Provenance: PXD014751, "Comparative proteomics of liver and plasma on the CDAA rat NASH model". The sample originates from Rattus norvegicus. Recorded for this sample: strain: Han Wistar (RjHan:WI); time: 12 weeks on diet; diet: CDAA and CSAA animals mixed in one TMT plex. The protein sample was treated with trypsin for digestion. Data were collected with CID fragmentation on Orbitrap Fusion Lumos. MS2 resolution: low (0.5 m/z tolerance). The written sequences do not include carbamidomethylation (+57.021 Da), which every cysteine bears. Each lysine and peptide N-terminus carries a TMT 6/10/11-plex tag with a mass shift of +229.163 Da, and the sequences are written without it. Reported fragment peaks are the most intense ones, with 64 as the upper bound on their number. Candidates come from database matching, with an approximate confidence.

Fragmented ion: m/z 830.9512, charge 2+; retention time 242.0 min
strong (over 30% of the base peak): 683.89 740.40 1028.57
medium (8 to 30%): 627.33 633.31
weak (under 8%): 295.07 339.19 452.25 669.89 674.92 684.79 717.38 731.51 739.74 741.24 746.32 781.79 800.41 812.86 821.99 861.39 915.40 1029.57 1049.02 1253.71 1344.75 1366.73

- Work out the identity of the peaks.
  295.07 y2
633.31 y5
746.32 y6
800.41 b6
915.40 b7
1028.57 b8
1253.71 b10
627.33 b10 2+
1366.73 b11
1029.57 b8 M+1

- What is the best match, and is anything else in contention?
  SPDTGLDLPQLLY - 0.99

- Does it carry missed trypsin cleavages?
  Missed sites: 0.